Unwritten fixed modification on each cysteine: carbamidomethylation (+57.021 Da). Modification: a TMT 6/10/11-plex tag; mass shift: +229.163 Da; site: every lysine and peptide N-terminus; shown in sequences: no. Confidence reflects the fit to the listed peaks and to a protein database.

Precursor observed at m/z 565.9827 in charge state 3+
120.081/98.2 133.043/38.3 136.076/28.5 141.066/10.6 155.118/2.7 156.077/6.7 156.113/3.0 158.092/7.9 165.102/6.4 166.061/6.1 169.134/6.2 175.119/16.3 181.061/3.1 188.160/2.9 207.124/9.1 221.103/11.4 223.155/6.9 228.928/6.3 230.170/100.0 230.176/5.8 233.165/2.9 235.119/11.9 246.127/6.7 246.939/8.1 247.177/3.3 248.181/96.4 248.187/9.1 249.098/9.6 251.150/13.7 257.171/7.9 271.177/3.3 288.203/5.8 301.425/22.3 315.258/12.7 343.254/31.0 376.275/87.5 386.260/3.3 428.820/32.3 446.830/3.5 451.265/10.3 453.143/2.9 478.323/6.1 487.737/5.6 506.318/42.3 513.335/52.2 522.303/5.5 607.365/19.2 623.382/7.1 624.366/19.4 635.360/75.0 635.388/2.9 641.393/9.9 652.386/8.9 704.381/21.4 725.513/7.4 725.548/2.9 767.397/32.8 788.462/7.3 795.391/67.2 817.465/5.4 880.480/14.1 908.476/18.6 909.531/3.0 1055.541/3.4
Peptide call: LYECLFQHK
Probability correct: 99%
Modified residues: only the fixed ones
Formula: C73[13C]8H124N16[15N]2O19S
Calculated mass: 1694.9220 Da
Precursor error: +2.5 ppm
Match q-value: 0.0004
Protein match: Glutamine--tRNA ligase (Qars1, Q8BML9)
Protein positions: 691-699
Species: Mus musculus
Ion assignments:
- 120.081: Imm-F
- 133.043: Imm-C(cam)
- 136.076: Imm-Y
- 230.170: cleaved tag
- 257.171: y2 2+
- 315.258: a1
- 343.254: b1
- 376.275: y1
- 453.143: int. YEC
- 478.323: a2
- 506.318: b2
- 513.335: y2
- 607.365: a3
- 623.382: y3-H2O
- 624.366: y3-NH3
- 635.360: b3
- 641.393: y3
- 767.397: a4
- 788.462: y4
- 795.391: b4
- 880.480: a5
- 908.476: b5
- 1055.541: b6

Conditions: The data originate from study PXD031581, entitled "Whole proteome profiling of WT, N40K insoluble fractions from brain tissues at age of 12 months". Taxonomy: Mus musculus. Sample conditions: run type: fraction series; material: hippocampus; time: 12 months of age; extract: RIPA-insoluble fraction (8 M urea, 2% SDS); tmt mix: wild type and N40K transgenic; fraction: 29. The protease here was trypsin. The mass spectrometer used was Q Exactive HF, with HCD as the fragmentation method.